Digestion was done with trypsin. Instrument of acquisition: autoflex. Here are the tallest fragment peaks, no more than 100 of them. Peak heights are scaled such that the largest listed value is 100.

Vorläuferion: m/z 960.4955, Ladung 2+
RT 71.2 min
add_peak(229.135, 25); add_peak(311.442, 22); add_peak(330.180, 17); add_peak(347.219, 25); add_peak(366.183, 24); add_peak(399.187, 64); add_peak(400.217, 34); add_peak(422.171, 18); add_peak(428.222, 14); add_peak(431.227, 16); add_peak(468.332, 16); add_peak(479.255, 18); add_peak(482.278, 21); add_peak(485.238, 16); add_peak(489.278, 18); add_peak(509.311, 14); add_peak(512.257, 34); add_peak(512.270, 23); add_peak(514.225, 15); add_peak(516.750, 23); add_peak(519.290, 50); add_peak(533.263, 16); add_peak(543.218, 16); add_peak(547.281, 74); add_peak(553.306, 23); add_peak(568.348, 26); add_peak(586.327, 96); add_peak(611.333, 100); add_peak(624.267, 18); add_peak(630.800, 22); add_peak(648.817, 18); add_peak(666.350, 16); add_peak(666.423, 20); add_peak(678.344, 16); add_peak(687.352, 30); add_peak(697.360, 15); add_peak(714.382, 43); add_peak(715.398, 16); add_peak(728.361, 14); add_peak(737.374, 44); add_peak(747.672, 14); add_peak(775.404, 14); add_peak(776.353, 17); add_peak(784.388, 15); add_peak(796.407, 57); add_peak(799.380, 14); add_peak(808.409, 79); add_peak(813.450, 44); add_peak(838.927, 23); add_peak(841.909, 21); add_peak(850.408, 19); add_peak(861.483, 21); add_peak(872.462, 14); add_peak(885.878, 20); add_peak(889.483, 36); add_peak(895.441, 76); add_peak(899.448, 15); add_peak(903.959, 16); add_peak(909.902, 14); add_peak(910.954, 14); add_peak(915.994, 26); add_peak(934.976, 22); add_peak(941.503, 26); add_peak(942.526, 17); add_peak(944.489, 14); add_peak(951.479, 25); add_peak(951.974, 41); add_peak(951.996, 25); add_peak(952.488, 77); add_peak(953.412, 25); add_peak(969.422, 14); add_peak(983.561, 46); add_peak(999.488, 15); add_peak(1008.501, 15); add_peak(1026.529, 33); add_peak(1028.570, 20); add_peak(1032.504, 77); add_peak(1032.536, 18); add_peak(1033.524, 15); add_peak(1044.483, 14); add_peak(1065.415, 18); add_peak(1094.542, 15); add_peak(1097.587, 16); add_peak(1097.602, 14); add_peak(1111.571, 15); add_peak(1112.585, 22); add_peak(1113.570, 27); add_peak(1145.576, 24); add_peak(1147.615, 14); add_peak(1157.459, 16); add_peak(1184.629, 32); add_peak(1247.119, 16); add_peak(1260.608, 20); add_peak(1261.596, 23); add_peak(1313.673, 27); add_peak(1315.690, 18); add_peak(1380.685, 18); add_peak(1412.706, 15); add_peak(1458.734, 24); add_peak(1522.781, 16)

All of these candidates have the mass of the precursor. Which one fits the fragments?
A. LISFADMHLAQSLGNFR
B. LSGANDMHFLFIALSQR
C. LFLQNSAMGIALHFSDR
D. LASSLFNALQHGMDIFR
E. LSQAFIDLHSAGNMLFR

Answer: E
How many b and y ions match? 2 for A, 2 for B, 1 for C, 1 for D and 15 for E.

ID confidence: 0.99
Assigned peaks: 400.217 [b4], 479.255 [int. IDLH], 516.750 [y9(2+)], 519.290 [a5], 547.281 [b5], 630.800 [y11(2+)], 678.344 [y12-H2O(2+)], 687.352 [y12(2+)], 737.374 [y6], 775.404 [b7], 796.407 [y14(2+)], 808.409 [y7], 895.441 [y8], 903.959 [y16(2+)], 951.479 [prec-H2O(2+)], 951.974 [prec-NH3(2+)], 1008.501 [b9-NH3], 1032.504 [y9], 1094.542 [b10-H2O], 1112.585 [b10], 1145.576 [y10], 1260.608 [y11]